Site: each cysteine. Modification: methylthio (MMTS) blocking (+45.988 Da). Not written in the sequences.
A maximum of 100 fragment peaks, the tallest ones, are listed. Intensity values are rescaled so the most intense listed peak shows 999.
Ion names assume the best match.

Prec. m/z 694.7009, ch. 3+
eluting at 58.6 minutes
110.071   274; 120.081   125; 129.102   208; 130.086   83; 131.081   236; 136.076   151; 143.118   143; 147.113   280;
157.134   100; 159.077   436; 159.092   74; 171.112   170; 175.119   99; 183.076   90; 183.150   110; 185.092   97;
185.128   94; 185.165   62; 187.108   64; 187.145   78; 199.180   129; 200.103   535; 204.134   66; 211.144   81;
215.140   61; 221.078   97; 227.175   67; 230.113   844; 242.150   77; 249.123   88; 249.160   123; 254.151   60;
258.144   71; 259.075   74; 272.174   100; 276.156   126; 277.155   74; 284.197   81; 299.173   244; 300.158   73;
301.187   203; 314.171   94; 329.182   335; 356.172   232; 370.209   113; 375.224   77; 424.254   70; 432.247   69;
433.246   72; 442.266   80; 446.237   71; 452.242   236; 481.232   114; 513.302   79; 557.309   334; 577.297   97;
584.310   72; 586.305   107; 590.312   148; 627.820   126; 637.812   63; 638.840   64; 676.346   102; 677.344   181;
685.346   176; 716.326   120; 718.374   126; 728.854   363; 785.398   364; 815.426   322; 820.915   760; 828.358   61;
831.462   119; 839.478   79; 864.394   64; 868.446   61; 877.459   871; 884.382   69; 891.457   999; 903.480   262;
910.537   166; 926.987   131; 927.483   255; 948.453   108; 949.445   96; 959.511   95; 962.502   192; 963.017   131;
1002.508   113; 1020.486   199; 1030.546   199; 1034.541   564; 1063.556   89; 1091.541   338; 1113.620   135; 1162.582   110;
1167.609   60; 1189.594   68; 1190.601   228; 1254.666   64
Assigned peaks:
- 147.113: y1 +K
- 276.156: y2 +E
- 375.224: y3 +V
- 590.312: y5 +SQ
- 718.374: y6 +Q
- 831.462: y7 +L
- 959.511: y8 +Q
- 1030.546: y9 +A
- 1167.609: y10 +H
- 584.310: y10^2+
- 627.820: y11^2+ +S
- 685.346: y12^2+ +D
- 728.854: y13^2+ +S
- 785.398: y14^2+ +L
- 820.915: y15^2+ +A
- 877.459: y16^2+ +L
- 926.987: y17^2+ +V
- 962.502: y18^2+ +A
- 159.077: b2 +SA
- 230.113: b3 +A
- 329.182: b4 +V
- 442.266: b5 +L
- 513.302: b6 +A
- 129.102: y1-H2O
- 130.086: y1-NH3
- 258.144: y2-H2O
- 868.446: y16-H2O^2+
- 424.254: b5-H2O
- 131.081: a2
- 301.187: a4
- 143.118: internal AV-CO
- 157.134: internal LA-CO
- 171.112: internal AV
- 185.128: internal LA
- 200.103: internal AQ
- 242.150: internal QL
- 284.197: internal AVL
- 370.209: internal QLQ
- 110.071: immonium H
- 927.483: y17^2+ iso1
Best hit: SAAVLALSDSHAQLQSQVEK
Estimated probability: 99%
Taxon: Rattus norvegicus; Observed mass: 2081.081 Da; Residues the ladder does not order: S1-A2, S16-Q17

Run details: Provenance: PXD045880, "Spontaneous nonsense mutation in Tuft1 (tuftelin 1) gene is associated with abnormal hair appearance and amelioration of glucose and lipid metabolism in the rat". Species: Rattus norvegicus. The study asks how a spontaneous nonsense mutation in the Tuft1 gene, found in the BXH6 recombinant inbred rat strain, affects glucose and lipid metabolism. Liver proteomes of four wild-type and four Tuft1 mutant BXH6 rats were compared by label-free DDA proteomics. Experimental condition: strain: BXH6 recombinant inbred; material: liver; genotype: Tuft1 nonsense mutant. Protease for the digest: trypsin. Setup: Orbitrap Exploris 480, HCD.